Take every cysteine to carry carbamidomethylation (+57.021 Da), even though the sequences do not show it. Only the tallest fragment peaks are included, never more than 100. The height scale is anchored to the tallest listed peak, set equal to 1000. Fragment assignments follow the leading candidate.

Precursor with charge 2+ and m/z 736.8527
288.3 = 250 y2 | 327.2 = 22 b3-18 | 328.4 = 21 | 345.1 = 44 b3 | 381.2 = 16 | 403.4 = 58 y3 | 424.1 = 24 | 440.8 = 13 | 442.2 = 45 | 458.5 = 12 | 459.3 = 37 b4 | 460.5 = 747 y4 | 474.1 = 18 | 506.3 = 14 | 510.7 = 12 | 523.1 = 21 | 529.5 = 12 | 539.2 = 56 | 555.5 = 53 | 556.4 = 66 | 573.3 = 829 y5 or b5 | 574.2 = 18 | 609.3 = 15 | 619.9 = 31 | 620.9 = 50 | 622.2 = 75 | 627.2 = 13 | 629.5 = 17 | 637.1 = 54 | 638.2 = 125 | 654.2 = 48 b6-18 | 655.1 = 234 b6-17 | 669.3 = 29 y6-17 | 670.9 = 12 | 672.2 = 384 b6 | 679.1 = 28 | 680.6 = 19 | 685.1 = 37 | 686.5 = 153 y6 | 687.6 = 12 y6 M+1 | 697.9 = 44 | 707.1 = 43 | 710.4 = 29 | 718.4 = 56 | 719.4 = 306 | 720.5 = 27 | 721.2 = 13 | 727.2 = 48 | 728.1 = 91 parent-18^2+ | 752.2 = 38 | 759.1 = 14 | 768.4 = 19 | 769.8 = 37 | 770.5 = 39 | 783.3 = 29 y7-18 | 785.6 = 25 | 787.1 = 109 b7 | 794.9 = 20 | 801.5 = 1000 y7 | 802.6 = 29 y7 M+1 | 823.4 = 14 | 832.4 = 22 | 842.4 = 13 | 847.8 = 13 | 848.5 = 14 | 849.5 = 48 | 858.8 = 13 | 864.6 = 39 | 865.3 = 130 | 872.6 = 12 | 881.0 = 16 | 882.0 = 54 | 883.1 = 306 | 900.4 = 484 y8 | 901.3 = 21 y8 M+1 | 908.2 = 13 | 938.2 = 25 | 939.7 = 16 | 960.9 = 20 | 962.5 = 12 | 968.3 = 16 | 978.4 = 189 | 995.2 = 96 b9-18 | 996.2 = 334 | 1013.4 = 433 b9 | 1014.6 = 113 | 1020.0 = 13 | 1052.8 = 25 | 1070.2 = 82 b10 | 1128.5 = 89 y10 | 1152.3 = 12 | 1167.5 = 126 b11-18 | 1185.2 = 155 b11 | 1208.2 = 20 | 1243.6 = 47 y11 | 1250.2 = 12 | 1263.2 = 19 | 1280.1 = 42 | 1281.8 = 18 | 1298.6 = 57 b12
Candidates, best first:
#1 DNDNNVDILGDLR, probability 0.99
Mods: none
Elemental formula: C59H97N19O25
Calculated monoisotopic mass: 1471.6903 Da
Precursor error: +0.4 ppm
Matched intensity: 64%
Bond coverage: 10 of 12
Source protein: Uncharacterized protein (NPIL_72661, A0A8X6MMH5)
Position in protein: 559-571
Taxon: Nephila pilipes
Measured neutral mass: 1471.691 Da
Peptide ends: one end was not made by the enzyme

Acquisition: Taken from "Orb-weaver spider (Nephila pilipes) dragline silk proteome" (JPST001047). Sample organism: Nephila pilipes. Digestion of the proteins employed trypsin. Note that the instrument was LTQ Orbitrap. Fragment m/z values are accurate only to about 0.5.